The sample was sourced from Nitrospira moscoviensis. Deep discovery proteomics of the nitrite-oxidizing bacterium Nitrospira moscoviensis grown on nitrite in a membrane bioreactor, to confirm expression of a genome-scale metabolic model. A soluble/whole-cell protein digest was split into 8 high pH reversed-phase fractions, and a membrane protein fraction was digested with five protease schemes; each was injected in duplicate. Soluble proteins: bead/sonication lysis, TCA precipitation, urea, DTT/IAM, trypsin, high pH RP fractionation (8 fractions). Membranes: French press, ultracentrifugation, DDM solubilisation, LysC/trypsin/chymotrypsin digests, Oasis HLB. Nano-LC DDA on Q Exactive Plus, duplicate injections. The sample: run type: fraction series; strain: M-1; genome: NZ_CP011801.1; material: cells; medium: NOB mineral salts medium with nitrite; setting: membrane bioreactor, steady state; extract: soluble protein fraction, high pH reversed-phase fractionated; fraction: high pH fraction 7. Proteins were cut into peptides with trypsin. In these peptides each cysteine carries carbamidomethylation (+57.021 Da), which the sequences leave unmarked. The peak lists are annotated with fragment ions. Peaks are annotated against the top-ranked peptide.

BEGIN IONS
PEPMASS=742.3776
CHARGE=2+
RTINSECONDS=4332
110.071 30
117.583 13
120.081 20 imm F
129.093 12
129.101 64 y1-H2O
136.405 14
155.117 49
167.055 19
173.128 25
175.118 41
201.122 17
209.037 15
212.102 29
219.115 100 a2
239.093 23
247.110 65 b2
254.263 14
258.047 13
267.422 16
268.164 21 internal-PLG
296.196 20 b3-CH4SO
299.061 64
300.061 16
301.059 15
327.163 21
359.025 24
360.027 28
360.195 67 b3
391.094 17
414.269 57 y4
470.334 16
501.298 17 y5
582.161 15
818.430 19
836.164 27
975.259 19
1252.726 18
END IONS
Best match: M[+15.9949]VLLEFSM[+15.9949]SPLGK
Posterior probability: 90%
Calculated monoisotopic mass: 1482.7462 Da | Precursor error: -3.8 ppm | From protein: Thiamine-binding protein domain-containing protein (NITMOv2_1746, A0A0K2GB19) | Residues: 1-13 | Neutral mass: 1482.741 Da